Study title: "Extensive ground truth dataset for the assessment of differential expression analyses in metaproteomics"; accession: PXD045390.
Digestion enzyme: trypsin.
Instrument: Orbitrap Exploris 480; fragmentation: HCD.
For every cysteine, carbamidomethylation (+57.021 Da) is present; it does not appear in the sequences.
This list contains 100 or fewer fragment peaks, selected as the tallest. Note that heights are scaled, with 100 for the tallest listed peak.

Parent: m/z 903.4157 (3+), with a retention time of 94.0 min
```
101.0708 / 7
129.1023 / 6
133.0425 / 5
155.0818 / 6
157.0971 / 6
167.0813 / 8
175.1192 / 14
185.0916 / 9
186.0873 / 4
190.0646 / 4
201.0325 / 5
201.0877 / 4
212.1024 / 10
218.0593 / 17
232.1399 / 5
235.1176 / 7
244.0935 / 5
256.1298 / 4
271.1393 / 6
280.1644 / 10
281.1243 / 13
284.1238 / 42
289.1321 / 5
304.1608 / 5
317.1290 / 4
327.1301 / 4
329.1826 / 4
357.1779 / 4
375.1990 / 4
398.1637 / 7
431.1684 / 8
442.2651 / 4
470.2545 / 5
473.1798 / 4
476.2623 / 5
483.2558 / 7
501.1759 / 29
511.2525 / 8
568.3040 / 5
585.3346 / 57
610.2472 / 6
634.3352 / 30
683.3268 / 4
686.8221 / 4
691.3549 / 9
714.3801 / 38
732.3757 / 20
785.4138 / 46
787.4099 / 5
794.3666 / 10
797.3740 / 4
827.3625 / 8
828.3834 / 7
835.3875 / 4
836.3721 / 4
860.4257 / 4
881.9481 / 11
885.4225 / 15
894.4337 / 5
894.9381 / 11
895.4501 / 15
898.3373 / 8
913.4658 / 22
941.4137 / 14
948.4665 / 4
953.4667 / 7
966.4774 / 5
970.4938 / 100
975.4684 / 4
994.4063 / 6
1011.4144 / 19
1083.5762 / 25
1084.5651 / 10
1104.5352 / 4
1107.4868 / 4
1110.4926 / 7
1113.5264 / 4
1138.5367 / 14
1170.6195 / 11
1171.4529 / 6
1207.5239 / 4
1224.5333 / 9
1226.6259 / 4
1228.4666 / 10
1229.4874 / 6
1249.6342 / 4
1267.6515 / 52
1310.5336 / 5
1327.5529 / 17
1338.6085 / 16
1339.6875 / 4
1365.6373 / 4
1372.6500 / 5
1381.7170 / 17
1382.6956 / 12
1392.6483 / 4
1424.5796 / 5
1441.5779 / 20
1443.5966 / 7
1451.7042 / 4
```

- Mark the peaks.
  175.1192 = y1 +R, 304.1608 = y2 +E, 375.1990 = y3 +A, 585.3346 = y5 +PL, 714.3801 = y6 +E, 785.4138 = y7 +A, 913.4658 = y8 +Q, 970.4938 = y9 +G, 1083.5762 = y10 +L, 1170.6195 = y11 +S, 1267.6515 = y12 +P, 634.3352 = y12++, 1381.7170 = y13 +N, 691.3549 = y13++, 1104.5352 = y21++, 218.0593 = b2 +GC, 501.1759 = b5 +PGE, 898.3373 = b9, 1011.4144 = b10 +I, 1171.4529 = b11 +C, 1228.4666 = b12 +G, 1327.5529 = b13 +V, 1441.5779 = b14 +N, 568.3040 = y5-NH3, 895.4501 = y8-H2O, 953.4667 = y9-NH3, 1249.6342 = y12-H2O, 732.3757 = y14-NH3++, 994.4063 = b10-NH3, 190.0646 = a2, 473.1798 = a5, 129.1023 = int GV-CO, 155.0818 = int PG, 157.0971 = int GV, 167.0813 = int PS-H2O, 185.0916 = int PS, 186.0873 = int GQ, 201.0877 = int AE, 212.1024 = int PN, 271.1393 = int GVN, 284.1238 = int PGE, 317.1290 = int CGV, 327.1301 = int PND, 398.1637 = int GEPN, 431.1684 = int CGVN, 483.2558 = int PSLGQ, 511.2525 = int PNDAI, 610.2472 = int PGEPND, 101.0708 = immonium Q, 133.0425 = immonium C(cam)

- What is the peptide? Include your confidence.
  GCPGEPNDAICGVNPSLGQAEPLAER
Estimated confidence: 0.99

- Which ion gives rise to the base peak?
  The annotation at m/z 970.4938 is y9, which stands for the last 9 residues (GQAEPLAER), charge 1+.

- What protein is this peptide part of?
  Thiamin/hydroxymethyl pyrimidine-binding YkoF putative domain-containing protein (RL4399, Q1MAZ9, Rhizobium johnstonii), residues 79 to 104.

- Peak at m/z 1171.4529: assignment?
  The peak at m/z 1171.4529 is the ion b11, which here means the first 11 residues (GCPGEPNDAIC), charge 1+.